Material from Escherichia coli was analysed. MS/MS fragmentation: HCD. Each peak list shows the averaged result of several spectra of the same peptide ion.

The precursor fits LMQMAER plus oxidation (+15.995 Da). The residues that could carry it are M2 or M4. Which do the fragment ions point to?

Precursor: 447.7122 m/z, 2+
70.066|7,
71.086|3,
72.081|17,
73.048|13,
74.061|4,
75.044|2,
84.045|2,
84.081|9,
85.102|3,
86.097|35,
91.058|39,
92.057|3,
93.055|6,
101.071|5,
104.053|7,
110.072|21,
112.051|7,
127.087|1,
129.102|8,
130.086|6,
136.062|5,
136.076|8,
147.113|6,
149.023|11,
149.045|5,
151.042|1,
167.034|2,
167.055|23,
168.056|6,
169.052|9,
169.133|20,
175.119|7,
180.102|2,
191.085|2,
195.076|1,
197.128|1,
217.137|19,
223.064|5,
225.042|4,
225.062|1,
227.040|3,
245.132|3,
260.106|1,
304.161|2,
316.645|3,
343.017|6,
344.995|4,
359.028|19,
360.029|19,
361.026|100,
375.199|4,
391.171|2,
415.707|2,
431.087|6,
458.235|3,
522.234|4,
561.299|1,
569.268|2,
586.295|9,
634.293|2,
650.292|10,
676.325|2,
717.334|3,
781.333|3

It is on M4, making the peptide LMQM(ox)AER. The evidence from b2 at 245.132, y4 at 522.234 and y5 at 650.292 fits M4 and not M2.

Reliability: almost certain, 99%
Assignments: {"y1": 175.119, "y2": 304.161, "y3": 375.199, "y4": 522.234, "y5": 650.292, "y6": 781.333, "y6++": 391.171, "b2": 245.132, "y4-CH4SO": 458.235, "y5-CH4SO": 586.295, "y5-H2O++": 316.645, "y6-CH4SO": 717.334, "a2": 217.137, "prec-CH4SO++": 415.707, "E-H2O immonium": 84.045, "L/I immonium": 86.097, "Q immonium": 101.071, "M immonium": 104.053}